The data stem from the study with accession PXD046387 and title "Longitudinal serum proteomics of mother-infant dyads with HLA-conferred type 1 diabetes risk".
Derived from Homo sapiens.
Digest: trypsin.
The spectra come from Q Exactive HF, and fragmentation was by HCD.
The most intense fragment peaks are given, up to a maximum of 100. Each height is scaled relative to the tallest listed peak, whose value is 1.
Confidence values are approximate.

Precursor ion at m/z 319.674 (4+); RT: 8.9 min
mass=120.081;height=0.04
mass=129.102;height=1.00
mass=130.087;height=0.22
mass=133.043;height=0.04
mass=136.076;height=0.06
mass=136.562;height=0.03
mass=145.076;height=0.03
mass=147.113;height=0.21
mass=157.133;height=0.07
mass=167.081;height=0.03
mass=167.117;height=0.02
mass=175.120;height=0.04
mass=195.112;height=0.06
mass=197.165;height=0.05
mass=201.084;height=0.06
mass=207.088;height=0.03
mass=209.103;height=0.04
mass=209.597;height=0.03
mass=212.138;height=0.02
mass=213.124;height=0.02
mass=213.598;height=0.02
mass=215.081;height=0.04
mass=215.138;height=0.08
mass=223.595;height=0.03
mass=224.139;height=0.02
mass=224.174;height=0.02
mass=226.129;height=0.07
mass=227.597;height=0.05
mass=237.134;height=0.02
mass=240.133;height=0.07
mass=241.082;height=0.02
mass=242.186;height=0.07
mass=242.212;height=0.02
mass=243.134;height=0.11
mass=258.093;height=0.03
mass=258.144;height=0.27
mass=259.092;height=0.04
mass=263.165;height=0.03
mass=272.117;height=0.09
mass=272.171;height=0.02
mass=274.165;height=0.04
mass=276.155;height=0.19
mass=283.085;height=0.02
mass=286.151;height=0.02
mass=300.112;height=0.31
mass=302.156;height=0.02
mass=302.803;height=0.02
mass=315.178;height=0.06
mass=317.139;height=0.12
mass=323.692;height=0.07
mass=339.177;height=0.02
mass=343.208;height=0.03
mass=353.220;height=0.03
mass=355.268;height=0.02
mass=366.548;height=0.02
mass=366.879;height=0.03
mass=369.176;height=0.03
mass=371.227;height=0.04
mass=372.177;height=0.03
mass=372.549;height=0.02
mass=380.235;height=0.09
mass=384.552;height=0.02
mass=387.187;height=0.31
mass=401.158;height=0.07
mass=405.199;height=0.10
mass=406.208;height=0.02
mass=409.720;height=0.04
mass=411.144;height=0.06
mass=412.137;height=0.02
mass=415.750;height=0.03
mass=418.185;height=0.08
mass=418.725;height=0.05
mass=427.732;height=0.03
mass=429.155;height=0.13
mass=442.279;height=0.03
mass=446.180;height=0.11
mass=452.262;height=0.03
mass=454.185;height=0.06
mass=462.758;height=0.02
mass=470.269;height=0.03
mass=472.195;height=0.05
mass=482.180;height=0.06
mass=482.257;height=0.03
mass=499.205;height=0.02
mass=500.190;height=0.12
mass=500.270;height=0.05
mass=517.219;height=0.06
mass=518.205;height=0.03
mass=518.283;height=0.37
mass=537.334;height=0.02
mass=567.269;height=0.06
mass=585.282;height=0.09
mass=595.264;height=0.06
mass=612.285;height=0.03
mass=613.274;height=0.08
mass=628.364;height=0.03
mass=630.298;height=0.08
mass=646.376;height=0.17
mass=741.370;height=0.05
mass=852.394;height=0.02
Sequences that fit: {"C[Carbamidomethyl]REALKLEEK": "99%"}
PTMs: carbamidomethylation on C1
Theoretical neutral mass: 1274.6653 Da
Cleavages seen: 9 of 9
From protein: Complement C3 (C3, P01024)
Protein positions: 1590-1599
Organism: Homo sapiens
Observed mass: 1274.667 Da
Assigned peaks: 129.102 -> y1-H2O | 130.087 -> y1-NH3 | 133.043 -> a1 | 147.113 -> y1 | 215.081 -> b3-NH3^2+ | 215.138 -> int. LE-CO | 223.595 -> b3^2+ | 241.082 -> int. EE-H2O | 242.186 -> int. LK | 243.134 -> int. LE | 258.144 -> y2-H2O | 259.092 -> int. EE | 276.155 -> y2 | 286.151 -> int. RE | 300.112 -> b2-NH3 | 315.178 -> y5-NH3^2+ | 317.139 -> b2 | 323.692 -> y5^2+ | 355.268 -> int. LKL | 371.227 -> y6-H2O^2+ | 372.177 -> int. LEE | 372.549 -> y9^3+ | 380.235 -> y6^2+ | 387.187 -> y3-H2O | 405.199 -> y3 | 415.750 -> y7^2+ | 418.185 -> a3 | 427.732 -> b7-NH3^2+ | 429.155 -> b3-NH3 | 446.180 -> b3 | 470.269 -> int. REAL | 499.205 -> b4-H2O | 500.190 -> b4-NH3 | 500.270 -> y4-H2O | 517.219 -> b4 | 518.283 -> y4 | 612.285 -> b5-H2O | 613.274 -> b5-NH3 | 628.364 -> y5-H2O | 630.298 -> b5 | 646.376 -> y5 | 741.370 -> b6-NH3